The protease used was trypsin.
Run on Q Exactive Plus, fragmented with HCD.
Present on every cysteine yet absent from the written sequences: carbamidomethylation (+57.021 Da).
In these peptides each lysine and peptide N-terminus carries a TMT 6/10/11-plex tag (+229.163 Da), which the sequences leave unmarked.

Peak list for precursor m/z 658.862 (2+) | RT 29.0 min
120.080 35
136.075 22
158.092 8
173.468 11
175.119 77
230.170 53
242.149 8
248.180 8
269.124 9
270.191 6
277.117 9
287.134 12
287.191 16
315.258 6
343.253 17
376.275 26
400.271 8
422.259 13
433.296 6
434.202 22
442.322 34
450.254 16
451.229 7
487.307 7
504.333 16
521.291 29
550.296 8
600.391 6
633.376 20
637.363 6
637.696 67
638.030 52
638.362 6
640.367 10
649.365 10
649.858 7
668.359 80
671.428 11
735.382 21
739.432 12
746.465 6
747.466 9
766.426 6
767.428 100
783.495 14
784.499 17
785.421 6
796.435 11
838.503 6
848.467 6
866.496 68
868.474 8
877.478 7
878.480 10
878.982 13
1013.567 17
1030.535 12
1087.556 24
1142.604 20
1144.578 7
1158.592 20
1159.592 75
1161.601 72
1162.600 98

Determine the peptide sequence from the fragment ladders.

Given a precursor m/z of 658.862 and a charge of 2+, the neutral mass equals 1315.709 Da.

The y ions, taken from the C-terminus, build up from water plus a proton (19.018):
y1 175.119: +156.101 = R
y3 451.229: +276.110 = a mass that would fit E + F
y4 550.296: +99.067 = V
y5 649.365: +99.069 = V
y6 796.435: +147.070 = F
y8 1030.535: +234.100 = a mass that would fit A + Y, or F + S, or H + P
Delta mass, final y ion to intact peptide (MH+): 286.18 = G with the terminal +229.16

For the b series, read from the N-terminus and start from a proton (1.007):
b1 287.191: +286.184 = G with the terminal +229.16
b2 450.254: +163.063 = Y
b3 521.291: +71.037 = A
b4 668.359: +147.068 = F
b5 767.428: +99.069 = V
b6 866.496: +99.068 = V
b7 1013.567: +147.071 = F
b8 1142.604: +129.037 = E
Whole peptide (MH+, less water) minus the last b ion: 156.10 = R

The matched peptide reads GYAFVVFER and has a calculated mass of 1315.713 Da.

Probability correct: 99%
Annotation: immonium F at 120.08; immonium Y at 136.08; y1-NH3 at 158.09; y1 at 175.12; whole tag at 230.17; FE internal at 277.12; y2-NH3 at 287.13; b1 at 287.19; a2 at 422.26; y3-NH3 at 434.20; b2 at 450.25; y3 at 451.23; b3 at 521.29; y4 at 550.30; a4 at 640.37; y5 at 649.37; precursor-H2O²⁺ at 649.86; b4 at 668.36; a5 at 739.43; b5 at 767.43; y6 at 796.44; a6 at 838.50; b6 at 866.50; b7 at 1013.57; y8 at 1030.54; b8 at 1142.60